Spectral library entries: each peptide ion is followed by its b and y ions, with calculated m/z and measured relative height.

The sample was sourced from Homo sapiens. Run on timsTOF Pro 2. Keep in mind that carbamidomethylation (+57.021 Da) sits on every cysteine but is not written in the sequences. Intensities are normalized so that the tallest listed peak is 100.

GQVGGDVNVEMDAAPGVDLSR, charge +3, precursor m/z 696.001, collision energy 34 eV
372.206 (27) <y7++> / 375.235 (26) <y3> /
407.725 (34) <y8++> / 490.262 (20) <y4> /
514.226 (33) <b6> / 589.330 (21) <y5> /
613.294 (25) <b7> / 646.352 (35) <y6> /
727.337 (23) <b8> / 743.405 (100) <y7> /
814.442 (22) <y8> / 826.405 (48) <b9> /
885.479 (24) <y9> / 955.448 (23) <b10> /
1000.506 (21) <y10> / 1131.546 (47) <y11> /
1201.515 (4) <b12> / 1260.589 (20) <y12> /
1272.552 (21) <b13> / 1343.590 (32) <b14>

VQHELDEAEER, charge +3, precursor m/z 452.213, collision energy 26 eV
304.162 (26) <y2> / 304.164 (89) <b5++> /
361.677 (64) <b6++> / 365.193 (31) <b3> /
426.198 (67) <b7++> / 431.201 (38) <y7++> /
433.204 (66) <y3> / 494.236 (100) <b4> /
504.241 (69) <y4> / 526.238 (32) <b9++> /
564.252 (42) <y9++> / 607.320 (20) <b5> /
633.284 (54) <y5> / 722.347 (78) <b6> /
748.311 (52) <y6> / 851.389 (21) <b7> /
861.395 (30) <y7> / 922.427 (28) <b8> /
990.437 (36) <y8>

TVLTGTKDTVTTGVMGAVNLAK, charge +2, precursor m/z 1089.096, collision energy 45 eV
544.345 (34) <y5> / 573.324 (86) <b6> /
701.419 (32) <b7> / 803.444 (100) <y8> /
816.446 (100) <b8> / 1016.562 (32) <b10> /
1260.698 (69) <y13> / 1361.746 (67) <y14> /
1476.773 (33) <y15>

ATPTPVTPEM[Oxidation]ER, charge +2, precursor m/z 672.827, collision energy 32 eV
371.193 (58) <b4> / 677.292 (61) <y5> /
778.340 (100) <y6> / 877.408 (31) <y7> /
974.461 (82) <y8> / 1075.509 (62) <y9> /
1172.562 (41) <y10>